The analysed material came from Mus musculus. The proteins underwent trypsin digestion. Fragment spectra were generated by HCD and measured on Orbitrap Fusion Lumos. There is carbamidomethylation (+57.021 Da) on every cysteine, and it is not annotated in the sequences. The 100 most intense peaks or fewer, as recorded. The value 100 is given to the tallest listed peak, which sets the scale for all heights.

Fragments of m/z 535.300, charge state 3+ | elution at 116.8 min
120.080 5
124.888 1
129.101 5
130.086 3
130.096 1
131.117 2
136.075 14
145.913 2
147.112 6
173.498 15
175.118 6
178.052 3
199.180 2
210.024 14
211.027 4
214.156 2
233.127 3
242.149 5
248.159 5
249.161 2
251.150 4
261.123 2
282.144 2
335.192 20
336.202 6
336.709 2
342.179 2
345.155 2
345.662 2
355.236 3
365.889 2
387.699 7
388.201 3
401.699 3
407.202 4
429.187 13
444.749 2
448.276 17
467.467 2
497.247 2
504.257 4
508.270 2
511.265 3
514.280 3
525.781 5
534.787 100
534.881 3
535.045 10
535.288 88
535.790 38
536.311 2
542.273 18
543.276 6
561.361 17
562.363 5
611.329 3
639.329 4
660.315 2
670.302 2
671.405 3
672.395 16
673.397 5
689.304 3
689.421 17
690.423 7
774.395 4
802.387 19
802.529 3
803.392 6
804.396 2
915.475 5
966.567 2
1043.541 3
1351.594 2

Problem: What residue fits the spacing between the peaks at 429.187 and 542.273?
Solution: The gap comes to 113.086. The residue that fits is leucine or isoleucine (L/I), residue mass 113.084.

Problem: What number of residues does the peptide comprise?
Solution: 13 residues.

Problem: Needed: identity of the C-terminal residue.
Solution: Lysine [K].

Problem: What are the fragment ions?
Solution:
147.11: y1
248.16: y2
335.19: y3
448.28: y4
561.36: y5
689.42: y6
429.19: b3
542.27: b4
639.33: b5
802.39: b6
401.70: b6^2
915.48: b7
1043.54: b8
129.10: y1-H2O
130.09: y1-NH3
671.41: y6-H2O
672.40: y6-NH3
336.20: y6-H2O^2
514.28: a4
611.33: a5
774.40: a6
214.16: internal IQ-CO
233.13: internal PY-CO
242.15: internal IQ
251.15: internal HL
261.12: internal PY
355.24: internal IQI
511.27: internal HLPY
136.08: immonium Y
249.16: y2 iso1
543.28: b4 iso1
562.36: y5 iso1
673.40: y6-NH3 iso1
690.42: y6 iso1
803.39: b6 iso1
804.40: b6 iso2

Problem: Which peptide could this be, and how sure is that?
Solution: YQHLPYIQIISTK [99%]